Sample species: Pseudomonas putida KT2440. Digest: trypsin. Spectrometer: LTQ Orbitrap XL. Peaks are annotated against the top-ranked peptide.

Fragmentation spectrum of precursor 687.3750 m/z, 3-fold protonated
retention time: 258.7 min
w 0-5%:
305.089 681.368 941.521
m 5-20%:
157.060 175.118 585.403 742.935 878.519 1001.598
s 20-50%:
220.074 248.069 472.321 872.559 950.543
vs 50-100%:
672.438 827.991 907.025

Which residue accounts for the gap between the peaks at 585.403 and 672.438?
The separation is 87.035, consistent with serine (S) at residue mass 87.032.

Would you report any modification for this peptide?
Yes: carbamidomethylation on C1.

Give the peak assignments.
175.118 -> y1 +R; 472.321 -> y4 +AIL; 585.403 -> y5 +L; 672.438 -> y6 +S; 872.559 -> y8 +SL; 1001.598 -> y9 +E; 742.935 -> y13²⁺; 827.991 -> y15²⁺ +GI; 878.519 -> y16²⁺ +T; 907.025 -> y17²⁺ +G; 950.543 -> y18²⁺ +S; 248.069 -> b2 +C[Carbamidomethyl]S; 305.089 -> b3 +G; 941.521 -> y18-H2O²⁺; 220.074 -> a2; 681.368 -> parent-H2O³⁺

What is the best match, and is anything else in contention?
1) C[Carbamidomethyl]SGTGIIRDVESLSLAILR | 99%

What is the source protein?
Ribonuclease E (rne, Q88LM4), residues 404 to 422.